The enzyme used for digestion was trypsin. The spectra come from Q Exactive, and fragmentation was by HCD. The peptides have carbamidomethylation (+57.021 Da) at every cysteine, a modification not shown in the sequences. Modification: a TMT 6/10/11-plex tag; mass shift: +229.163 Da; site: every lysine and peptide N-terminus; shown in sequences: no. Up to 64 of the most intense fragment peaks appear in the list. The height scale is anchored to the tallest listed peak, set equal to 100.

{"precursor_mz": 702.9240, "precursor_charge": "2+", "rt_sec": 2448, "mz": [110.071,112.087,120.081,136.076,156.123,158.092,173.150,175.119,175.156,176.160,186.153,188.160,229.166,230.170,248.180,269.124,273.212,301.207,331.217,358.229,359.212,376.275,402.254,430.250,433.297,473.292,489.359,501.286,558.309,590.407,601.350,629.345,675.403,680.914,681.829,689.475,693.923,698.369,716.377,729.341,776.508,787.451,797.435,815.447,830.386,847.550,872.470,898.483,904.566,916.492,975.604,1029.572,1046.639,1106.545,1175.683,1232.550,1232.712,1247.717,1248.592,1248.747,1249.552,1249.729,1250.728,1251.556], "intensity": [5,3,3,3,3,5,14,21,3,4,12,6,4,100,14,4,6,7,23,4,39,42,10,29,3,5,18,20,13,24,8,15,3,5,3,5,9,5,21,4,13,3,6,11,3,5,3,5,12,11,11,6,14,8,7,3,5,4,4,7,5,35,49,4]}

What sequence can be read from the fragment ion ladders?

Neutral mass 1403.833 Da (precursor m/z 702.9240, 2+).

The y-ion series, read from the C-terminus, with a start of 19.018 (water plus a proton):
y1 376.275: +357.257 = K(+229.16)
y2 489.359: +113.084 = L/I
y3 590.407: +101.048 = T
y4 689.475: +99.068 = V
y5 776.508: +87.033 = S
y6 847.550: +71.042 = A
y7 904.566: +57.016 = G
y8 975.604: +71.038 = A
y9 1046.639: +71.035 = A
Delta (MH+ - last y): 358.20 = E with the terminal +229.16

b ions, from the N-terminus, starting at a proton (1.007):
b1 359.212: +358.205 = E with the terminal +229.16
b2 430.250: +71.038 = A
b3 501.286: +71.036 = A
b4 558.309: +57.023 = G
b5 629.345: +71.036 = A
b6 716.377: +87.032 = S
b7 815.447: +99.070 = V
b8 916.492: +101.045 = T
b9 1029.572: +113.080 = L/I
Remaining mass between the last b ion and MH+ - H2O: 357.26 = K(+229.16)

The peptide assignment is EAAGASVTLK, for which the calculated mass is 1403.839 Da. The steps do not tell L from I, so the letters chosen there are not shown by the ladders.

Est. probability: 99%
Peak annotations:
| m/z | ion |
|---|---|
| 376.28 | y1 |
| 489.36 | y2 |
| 590.41 | y3 |
| 689.48 | y4 |
| 776.51 | y5 |
| 847.55 | y6 |
| 904.57 | y7 |
| 975.60 | y8 |
| 1046.64 | y9 |
| 359.21 | b1 |
| 430.25 | b2 |
| 501.29 | b3 |
| 558.31 | b4 |
| 629.35 | b5 |
| 716.38 | b6 |
| 815.45 | b7 |
| 916.49 | b8 |
| 1029.57 | b9 |
| 698.37 | b6-H2O |
| 797.44 | b7-H2O |
| 898.48 | b8-H2O |
| 331.22 | a1 |
| 402.25 | a2 |
| 473.29 | a3 |
| 601.35 | a5 |
| 787.45 | a7 |
| 693.92 | prec-H2O 2+ |
| 230.17 | cleaved tag |